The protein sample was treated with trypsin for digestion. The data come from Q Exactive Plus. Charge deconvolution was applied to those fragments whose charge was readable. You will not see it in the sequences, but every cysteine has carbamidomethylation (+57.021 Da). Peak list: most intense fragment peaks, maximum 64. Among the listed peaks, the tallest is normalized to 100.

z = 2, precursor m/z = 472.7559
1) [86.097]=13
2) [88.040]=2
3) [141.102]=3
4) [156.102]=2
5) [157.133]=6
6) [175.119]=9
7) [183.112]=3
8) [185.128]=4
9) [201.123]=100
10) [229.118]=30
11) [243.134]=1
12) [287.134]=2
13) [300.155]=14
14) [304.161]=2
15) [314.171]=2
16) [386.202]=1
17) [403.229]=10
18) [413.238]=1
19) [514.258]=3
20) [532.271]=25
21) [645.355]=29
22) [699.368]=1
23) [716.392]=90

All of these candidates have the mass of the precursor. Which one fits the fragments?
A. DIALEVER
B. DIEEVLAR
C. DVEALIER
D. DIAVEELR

Choice A, DIALEVER. b and y ions matched: 9 for A, 4 for B, 2 for C and 5 for D.

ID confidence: 99%
Labelled peaks: 86.097 = immonium L/I; 88.040 = a1+; 157.133 = int IA-CO; 175.119 = y1+; 185.128 = int IA; 201.123 = a2+; 229.118 = b2+; 243.134 = int LE; 287.134 = y2-NH3+; 300.155 = b3+; 304.161 = y2+; 314.171 = int ALE; 386.202 = y3-NH3+; 403.229 = y3+; 413.238 = b4+; 514.258 = y4-H2O+; 532.271 = y4+; 645.355 = y5+; 699.368 = y6-NH3+; 716.392 = y6+